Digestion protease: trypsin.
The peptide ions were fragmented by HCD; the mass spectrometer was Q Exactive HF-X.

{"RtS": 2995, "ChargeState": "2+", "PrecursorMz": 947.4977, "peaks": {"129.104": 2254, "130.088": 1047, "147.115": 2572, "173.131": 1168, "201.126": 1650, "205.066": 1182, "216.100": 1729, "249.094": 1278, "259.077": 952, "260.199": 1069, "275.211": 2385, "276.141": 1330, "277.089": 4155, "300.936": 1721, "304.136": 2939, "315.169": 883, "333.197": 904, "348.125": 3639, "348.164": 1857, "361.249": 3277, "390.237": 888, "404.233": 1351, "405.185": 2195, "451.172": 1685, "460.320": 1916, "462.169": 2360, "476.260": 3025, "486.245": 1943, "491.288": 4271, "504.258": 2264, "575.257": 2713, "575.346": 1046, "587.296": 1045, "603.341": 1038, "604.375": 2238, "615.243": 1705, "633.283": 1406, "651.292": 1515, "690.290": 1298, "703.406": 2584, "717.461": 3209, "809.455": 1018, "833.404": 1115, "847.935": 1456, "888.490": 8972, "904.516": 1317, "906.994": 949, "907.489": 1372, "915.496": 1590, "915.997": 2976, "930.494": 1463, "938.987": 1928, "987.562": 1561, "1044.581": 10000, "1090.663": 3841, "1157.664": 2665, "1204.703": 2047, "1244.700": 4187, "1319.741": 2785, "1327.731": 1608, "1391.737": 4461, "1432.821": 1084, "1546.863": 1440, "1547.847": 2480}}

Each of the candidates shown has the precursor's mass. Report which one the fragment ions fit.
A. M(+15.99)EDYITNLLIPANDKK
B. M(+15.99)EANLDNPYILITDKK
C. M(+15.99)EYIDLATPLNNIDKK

Answer: B, M(+15.99)EANLDNPYILITDKK. How many b and y ions match? 5 for A, 16 for B and 5 for C.

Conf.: very high
Fragment matches: 491.288 (y4); 277.089 (b2); 1090.663 (y9); 348.125 (b3); 717.461 (y6); 915.997 (prec-CH4SO(2+) M+1); 1319.741 (y11); 575.257 (b5); 147.115 (y1); 275.211 (y2); 462.169 (b4); 129.104 (y1-H2O); 604.375 (y5); 1204.703 (y10); 938.987 (prec-NH3(2+)); 915.496 (prec-CH4SO(2+)); 1546.863 (y13); 690.290 (b6); 249.094 (a2); 1432.821 (y12); 130.088 (y1-NH3); 809.455 (y14(2+)); 259.077 (b2-H2O); 390.237 (y3)
Another precursor seems to contribute: SIM(+15.99)GVM(+15.99)SLGVGQGADVTIK, charge 2, m/z 948.00; its peaks: 201.126 (b2); 260.199 (y2); 348.164 (b3); 361.249 (y3); 405.185 (b4); 460.320 (y4); 504.258 (b5); 575.346 (y5); 651.292 (b6); 703.406 (y7); 888.490 (y9); 987.562 (y10); 1044.581 (y11); 1157.664 (y12); 1244.700 (y13); 1391.737 (y14)